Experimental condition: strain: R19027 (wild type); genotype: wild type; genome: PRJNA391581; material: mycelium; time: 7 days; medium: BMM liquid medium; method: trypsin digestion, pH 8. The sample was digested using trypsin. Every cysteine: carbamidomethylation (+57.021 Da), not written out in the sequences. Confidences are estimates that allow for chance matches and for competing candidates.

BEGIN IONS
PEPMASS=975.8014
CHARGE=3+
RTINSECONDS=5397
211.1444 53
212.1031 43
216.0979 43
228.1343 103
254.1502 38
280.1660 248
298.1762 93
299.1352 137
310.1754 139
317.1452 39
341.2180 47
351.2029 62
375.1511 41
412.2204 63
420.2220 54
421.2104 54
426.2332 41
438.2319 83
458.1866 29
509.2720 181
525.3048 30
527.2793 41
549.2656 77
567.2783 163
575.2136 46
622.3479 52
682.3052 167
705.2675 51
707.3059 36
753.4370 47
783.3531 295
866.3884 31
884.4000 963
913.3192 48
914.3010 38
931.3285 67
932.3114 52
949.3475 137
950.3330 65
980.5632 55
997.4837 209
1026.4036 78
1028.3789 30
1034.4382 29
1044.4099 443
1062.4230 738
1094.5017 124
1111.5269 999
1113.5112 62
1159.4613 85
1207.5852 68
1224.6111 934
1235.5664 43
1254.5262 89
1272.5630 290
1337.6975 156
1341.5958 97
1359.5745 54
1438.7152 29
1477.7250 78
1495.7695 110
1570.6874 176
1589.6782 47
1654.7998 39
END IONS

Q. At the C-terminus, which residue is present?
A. K = lysine.

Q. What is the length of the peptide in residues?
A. Number of residues: 27.

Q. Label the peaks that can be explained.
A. y2 (310.1754) | y3 (438.2319) | y4 (567.2783) | y5 (682.3052) | y6 (783.3531) | y7 (884.4000) | y8 (997.4837) | y9 (1111.5269) | y10 (1224.6111) | y11 (1337.6975) | y13 (1495.7695) | b4 (375.1511) | b7 (705.2675) | b9 (949.3475) | b10 (1062.4230) | b12 (1272.5630) | y3-H2O (420.2220) | y3-NH3 (421.2104) | y4-H2O (549.2656) | y7-H2O (866.3884) | y9-NH3 (1094.5017) | y10-NH3 (1207.5852) | b5-H2O (458.1866) | b9-H2O (931.3285) | b9-NH3 (932.3114) | b10-H2O (1044.4099) | b13-H2O (1341.5958) | b16-H2O (1570.6874) | internal-LP (211.1444) | internal-TN (216.0979) | internal-LN (228.1343) | internal-PIS-H2O (280.1660) | internal-PIS (298.1762) | internal-TTN-H2O (299.1352) | internal-TTN (317.1452) | internal-ILN (341.2180) | internal-PISAG (426.2332) | internal-PISAGT (527.2793)

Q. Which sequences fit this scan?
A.
1. TGN[Deamidated]TTNDEDLPISAGTILNITTDEQYK | 0.90

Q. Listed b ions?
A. b4, b7, b9, b10 and b12.

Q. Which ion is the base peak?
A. At m/z 1111.5269 the ion is y9, which denotes the last 9 residues (NITTDEQYK), charge 1+.

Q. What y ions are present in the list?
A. y2, y3, y4, y5, y6, y7, y8, y9, y10, y11 and y13.